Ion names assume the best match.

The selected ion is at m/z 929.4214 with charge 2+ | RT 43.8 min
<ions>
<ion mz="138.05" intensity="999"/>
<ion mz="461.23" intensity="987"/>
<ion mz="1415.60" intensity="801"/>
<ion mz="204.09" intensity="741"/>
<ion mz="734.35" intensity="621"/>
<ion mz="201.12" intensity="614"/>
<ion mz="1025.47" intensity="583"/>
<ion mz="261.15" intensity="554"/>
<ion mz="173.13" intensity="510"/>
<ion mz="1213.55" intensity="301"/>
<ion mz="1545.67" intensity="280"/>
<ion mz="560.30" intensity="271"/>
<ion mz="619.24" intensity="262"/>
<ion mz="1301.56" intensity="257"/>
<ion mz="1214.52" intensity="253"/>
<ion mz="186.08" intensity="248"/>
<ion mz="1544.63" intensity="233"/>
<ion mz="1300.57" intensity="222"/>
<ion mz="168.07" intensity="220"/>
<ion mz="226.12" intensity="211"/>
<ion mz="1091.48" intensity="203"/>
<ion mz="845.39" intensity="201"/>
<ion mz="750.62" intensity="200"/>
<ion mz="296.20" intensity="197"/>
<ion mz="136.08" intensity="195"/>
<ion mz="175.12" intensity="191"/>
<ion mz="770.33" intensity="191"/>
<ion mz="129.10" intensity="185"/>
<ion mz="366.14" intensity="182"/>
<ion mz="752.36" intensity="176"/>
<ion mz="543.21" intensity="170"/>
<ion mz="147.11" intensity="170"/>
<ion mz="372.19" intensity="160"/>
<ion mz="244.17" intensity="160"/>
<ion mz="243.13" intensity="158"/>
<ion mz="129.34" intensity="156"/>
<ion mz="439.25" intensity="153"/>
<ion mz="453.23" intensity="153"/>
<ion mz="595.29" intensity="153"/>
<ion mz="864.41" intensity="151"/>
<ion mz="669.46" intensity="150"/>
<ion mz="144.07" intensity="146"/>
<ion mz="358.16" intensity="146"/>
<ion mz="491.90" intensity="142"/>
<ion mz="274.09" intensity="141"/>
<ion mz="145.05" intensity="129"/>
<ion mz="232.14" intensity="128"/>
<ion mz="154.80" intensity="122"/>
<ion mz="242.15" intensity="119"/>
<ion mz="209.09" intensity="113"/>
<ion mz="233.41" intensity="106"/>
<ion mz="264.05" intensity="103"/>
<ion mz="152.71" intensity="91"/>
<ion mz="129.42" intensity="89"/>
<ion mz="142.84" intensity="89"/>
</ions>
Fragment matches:
m/z 147.11: y1
m/z 261.15: y2
m/z 461.23: y4
m/z 560.30: y5
m/z 734.35: y6
m/z 1025.47: y8
m/z 1213.55: y10
m/z 1300.57: y11
m/z 1415.60: y12
m/z 1544.63: y13
m/z 201.12: b2
m/z 129.10: y1-H2O
m/z 372.19: y3-H2O
m/z 845.39: y7-NH3
m/z 296.20: b3-H2O
m/z 173.13: a2
m/z 243.13: internal LE
m/z 358.16: internal LED
m/z 136.08: immonium Y
Suggested sequence: LSLEDSGMYQC[Propionamide]VAENK (firm, 99%)
Theoretical neutral mass: 1856.8285 Da
From protein: Contactin-2 (CNTN2, Q02246)
Position in protein: 385-400
Species: Homo sapiens
Precursor neutral mass: 1856.828 Da

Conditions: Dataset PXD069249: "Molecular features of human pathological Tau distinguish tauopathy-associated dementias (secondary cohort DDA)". Taxon: Homo sapiens. Experimental condition: material: brain tissue, Brodmann area 39; extract: sarkosyl-insoluble fraction; clinical group: progressive supranuclear palsy. The digestion used trypsin. For these measurements the instrument was Q Exactive HF and fragmentation was done by HCD.